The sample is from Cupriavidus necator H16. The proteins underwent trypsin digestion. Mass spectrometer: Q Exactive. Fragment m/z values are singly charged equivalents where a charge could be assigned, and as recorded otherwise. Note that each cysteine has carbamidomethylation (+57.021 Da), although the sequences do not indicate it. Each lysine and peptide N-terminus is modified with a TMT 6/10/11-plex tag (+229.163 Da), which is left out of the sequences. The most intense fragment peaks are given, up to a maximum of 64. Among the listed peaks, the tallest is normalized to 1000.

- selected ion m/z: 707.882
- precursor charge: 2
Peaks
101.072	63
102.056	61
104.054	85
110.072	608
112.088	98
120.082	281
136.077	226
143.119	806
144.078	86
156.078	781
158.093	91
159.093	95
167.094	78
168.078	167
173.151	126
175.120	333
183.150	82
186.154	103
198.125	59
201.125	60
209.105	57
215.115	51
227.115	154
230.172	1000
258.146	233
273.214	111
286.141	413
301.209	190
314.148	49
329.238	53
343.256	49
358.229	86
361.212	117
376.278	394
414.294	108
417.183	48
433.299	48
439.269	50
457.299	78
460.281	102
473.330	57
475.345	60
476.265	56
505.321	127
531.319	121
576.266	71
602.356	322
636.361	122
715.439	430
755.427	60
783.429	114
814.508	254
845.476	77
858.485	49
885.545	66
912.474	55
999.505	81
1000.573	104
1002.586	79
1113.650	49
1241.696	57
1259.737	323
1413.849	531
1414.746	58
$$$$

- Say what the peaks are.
  104.054 imm(M)
110.072 imm(H)
156.078 y1
209.105 y2-H2O
227.115 y2
230.172 tag ion
286.141 internal VAD
314.148 y3
361.212 b1
460.281 b2
531.319 b3
602.356 b4
715.439 b5
814.508 b6
885.545 b7
1000.573 b8

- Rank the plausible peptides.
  {"MVAALVADTSAH": 0.99}

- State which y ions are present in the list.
  y1, y2 and y3.

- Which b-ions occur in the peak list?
  b1, b2, b3, b4, b5, b6, b7 and b8.